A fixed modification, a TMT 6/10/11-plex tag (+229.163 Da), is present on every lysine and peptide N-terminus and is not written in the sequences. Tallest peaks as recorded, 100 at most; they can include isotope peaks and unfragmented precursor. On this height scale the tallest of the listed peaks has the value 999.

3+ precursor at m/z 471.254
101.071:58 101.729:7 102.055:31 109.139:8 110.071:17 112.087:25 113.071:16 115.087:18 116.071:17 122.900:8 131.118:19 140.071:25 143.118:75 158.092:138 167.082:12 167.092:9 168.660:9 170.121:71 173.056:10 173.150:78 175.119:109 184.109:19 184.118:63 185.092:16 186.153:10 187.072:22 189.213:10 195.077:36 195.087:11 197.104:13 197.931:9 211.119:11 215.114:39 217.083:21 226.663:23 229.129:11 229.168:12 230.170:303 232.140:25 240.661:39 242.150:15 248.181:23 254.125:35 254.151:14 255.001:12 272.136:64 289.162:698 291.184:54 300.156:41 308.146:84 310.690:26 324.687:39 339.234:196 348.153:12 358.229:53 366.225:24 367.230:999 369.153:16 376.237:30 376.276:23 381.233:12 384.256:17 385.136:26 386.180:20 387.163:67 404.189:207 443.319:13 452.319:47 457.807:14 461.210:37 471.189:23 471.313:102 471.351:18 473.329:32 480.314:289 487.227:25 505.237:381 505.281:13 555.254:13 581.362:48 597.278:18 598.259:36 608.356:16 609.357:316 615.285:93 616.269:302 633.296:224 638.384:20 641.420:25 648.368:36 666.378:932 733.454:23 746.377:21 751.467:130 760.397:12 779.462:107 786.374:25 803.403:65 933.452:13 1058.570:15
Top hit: HLEGLQTDGGR
Reliability: 0.99
Other contenders: none
Chemical formula: C56[13C]4H99N18[15N]O20 | Monoisotopic mass: 1410.7418 Da | Share of listed intensity explained: 83% | Backbone bonds with an ion: 10 of 10 | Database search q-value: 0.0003 | From protein: Keratin, type II cytoskeletal 7 (KRT86, A0A8I3PV96) | Position in protein: 151-161 | Protein's organism: Canis lupus | Neutral mass: 1410.740 Da
Annotated peaks: 175.12 y1 +R | 232.14 y2 +G | 289.16 y3 +G | 404.19 y4 +D | 505.24 y5 +T | 633.30 y6 +Q | 746.38 y7 +L | 803.40 y8 +G | 367.23 b1 +H | 184.12 b1 2+ | 480.31 b2 +L | 240.66 b2 2+ | 609.36 b3 +E | 666.38 b4 +G | 779.46 b5 +L | 158.09 y1-NH3 | 215.11 y2-NH3 | 272.14 y3-NH3 | 386.18 y4-H2O | 387.16 y4-NH3 | 487.23 y5-H2O | 615.29 y6-H2O | 616.27 y6-NH3 | 308.15 y6-H2O 2+ | 786.37 y8-NH3 | 648.37 b4-H2O | 324.69 b4-H2O 2+ | 381.23 b5-H2O 2+ | 339.23 a1 | 452.32 a2 | 581.36 a3 | 638.38 a4 | 751.47 a5 | 173.06 DG internal | 187.07 EG internal | 217.08 TD internal | 242.15 LQ internal | 300.16 LEG internal | 101.07 Q immonium | 102.06 E immonium | 110.07 H immonium | 112.09 R-NH3 immonium | 230.17 tag ion

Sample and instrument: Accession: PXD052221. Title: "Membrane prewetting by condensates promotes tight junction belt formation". Taxon: Canis lupus familiaris. Sample details: strain: MDCK-II. The protease used was trypsin. Spectra from Orbitrap Fusion Lumos.